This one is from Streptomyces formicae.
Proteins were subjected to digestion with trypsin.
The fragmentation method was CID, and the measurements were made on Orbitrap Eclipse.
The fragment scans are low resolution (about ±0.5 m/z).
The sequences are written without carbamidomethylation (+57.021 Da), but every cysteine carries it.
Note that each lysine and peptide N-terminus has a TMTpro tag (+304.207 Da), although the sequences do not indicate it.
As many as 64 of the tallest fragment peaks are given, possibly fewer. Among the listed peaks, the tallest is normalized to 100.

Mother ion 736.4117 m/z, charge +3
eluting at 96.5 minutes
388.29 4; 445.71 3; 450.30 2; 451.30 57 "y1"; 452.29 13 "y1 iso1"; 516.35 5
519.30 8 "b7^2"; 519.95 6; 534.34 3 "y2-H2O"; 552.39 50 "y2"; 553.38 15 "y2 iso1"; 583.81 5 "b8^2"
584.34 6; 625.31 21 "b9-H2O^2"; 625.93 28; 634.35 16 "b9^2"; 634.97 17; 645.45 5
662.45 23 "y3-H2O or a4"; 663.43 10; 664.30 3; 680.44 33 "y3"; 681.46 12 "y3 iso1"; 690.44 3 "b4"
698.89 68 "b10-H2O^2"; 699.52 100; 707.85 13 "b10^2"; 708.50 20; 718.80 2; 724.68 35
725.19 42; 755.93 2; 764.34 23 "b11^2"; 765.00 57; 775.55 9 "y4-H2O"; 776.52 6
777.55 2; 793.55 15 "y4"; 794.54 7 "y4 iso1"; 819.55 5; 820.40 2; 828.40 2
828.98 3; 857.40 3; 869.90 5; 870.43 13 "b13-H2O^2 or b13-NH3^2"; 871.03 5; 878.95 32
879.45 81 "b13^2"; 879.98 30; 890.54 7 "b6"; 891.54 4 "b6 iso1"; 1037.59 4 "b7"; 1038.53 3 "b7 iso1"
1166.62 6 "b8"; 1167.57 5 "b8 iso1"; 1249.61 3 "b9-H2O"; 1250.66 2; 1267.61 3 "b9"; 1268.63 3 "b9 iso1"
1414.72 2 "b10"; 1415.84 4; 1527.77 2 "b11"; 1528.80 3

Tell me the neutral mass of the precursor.
Subtract 1.00728 from the m/z and multiply the result by 3: 2206.213 Da.

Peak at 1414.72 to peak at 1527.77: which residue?
The distance between the peaks is 113.05, which fits the residue mass of leucine or isoleucine (L/I), 113.08.

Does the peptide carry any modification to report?
None.

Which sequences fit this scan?
1. LNSAEAFETFLQTK - 99%

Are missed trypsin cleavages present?
Count: 0.